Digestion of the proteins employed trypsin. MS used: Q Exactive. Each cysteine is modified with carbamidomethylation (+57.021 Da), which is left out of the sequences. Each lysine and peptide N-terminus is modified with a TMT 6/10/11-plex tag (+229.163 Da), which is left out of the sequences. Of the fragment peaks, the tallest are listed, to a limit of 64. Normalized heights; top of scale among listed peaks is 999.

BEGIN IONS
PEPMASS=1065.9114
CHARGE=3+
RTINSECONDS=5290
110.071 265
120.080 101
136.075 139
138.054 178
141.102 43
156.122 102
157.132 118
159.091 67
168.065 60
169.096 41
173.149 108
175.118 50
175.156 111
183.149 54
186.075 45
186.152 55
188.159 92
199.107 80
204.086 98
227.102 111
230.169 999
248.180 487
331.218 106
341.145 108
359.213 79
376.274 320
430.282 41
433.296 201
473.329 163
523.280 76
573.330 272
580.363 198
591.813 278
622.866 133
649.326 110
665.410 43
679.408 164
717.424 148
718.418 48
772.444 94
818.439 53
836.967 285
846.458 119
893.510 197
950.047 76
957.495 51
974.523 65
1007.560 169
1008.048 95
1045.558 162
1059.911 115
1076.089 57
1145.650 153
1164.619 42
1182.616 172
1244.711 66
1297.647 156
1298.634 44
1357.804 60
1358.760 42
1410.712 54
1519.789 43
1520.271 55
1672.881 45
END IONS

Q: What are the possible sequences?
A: TVGGKEDVIWELLN(deam)HAQEHFGK
Confidence: near certain, 99%

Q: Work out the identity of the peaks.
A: 110.07 is imm. H, 120.08 is imm. F, 159.09 is imm. W, 230.17 is tag ion, 331.22 is b1, 359.21 is y4 2+, 376.27 is y1, 430.28 is b2, 433.30 is y2, 523.28 is y7 2+, 573.33 is b7 2+, 580.36 is y3, 591.81 is y8 2+, 622.87 is b8 2+, 649.33 is y9 2+, 679.41 is b9 2+, 717.42 is y4, 772.44 is b10 2+, 836.97 is b11 2+, 846.46 is y5, 893.51 is b12 2+, 950.05 is b13 2+, 957.50 is y6-NH3, 974.52 is y6, 1007.56 is b14 2+, 1045.56 is y7, 1059.91 is prec-H2O 3+, 1076.09 is b15 2+, 1145.65 is b7, 1164.62 is y8-H2O, 1182.62 is y8, 1244.71 is b8, 1297.65 is y9, 1357.80 is b9, 1410.71 is y10

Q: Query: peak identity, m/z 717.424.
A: m/z 717.424 is labelled y4, which refers to the last 4 residues (HFGK), charge 1+.